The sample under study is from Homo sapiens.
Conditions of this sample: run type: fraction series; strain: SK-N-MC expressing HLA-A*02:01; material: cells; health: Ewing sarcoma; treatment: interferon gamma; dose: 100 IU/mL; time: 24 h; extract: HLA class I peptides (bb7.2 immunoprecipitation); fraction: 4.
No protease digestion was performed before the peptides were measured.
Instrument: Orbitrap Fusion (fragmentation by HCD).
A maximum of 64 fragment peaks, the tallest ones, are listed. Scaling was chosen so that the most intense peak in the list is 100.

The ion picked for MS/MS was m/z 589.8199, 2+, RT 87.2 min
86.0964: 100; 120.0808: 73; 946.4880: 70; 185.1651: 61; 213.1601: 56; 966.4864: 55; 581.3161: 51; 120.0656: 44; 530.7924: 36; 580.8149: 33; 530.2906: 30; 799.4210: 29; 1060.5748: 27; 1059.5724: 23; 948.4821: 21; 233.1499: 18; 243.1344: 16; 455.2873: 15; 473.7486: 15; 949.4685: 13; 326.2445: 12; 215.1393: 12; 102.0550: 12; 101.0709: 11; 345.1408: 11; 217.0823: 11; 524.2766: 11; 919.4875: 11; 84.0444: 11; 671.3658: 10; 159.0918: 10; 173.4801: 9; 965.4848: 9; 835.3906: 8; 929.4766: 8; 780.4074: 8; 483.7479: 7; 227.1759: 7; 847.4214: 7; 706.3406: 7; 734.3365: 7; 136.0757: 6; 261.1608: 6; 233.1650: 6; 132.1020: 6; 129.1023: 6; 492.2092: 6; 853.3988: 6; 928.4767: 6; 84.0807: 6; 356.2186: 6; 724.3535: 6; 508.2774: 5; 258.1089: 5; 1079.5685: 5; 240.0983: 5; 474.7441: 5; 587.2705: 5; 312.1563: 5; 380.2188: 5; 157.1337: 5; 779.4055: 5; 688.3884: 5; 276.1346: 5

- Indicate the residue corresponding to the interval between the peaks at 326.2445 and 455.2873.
  Delta = 129.0428; match: glutamate (E) (residue mass 129.0426).

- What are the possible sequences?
  VLLESEQFLT, probability 0.99

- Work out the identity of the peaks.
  [(84.04, "Imm-E-H2O"), (86.10, "Imm-L/I"), (101.07, "Imm-Q"), (102.06, "y1-H2O+"), (120.07, "y1+"), (120.08, "Imm-F"), (185.17, "a2+"), (213.16, "b2+"), (215.14, "y2-H2O+"), (217.08, "ES internal"), (227.18, "LL internal"), (233.15, "y2+"), (233.17, "FL-CO internal"), (240.10, "EQ-H2O internal"), (243.13, "LE internal"), (258.11, "EQ internal"), (261.16, "FL internal"), (276.13, "QF internal"), (326.24, "b3+"), (345.14, "SEQ internal"), (356.22, "LLE internal"), (380.22, "y3+"), (455.29, "b4+"), (492.21, "SEQF internal"), (508.28, "y4+"), (580.81, "precursor-H2O++"), (671.37, "b6+"), (706.34, "y6-H2O+"), (724.35, "y6+"), (799.42, "b7+"), (835.39, "y7-H2O+"), (853.40, "y7+"), (928.48, "b8-H2O+"), (946.49, "b8+"), (966.49, "y8+"), (1059.57, "b9+"), (1060.57, "b9+ 13C"), (1079.57, "y9+")]

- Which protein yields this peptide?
  Signal recognition particle 14 kDa protein (SRP14, P37108), residues 2 to 11.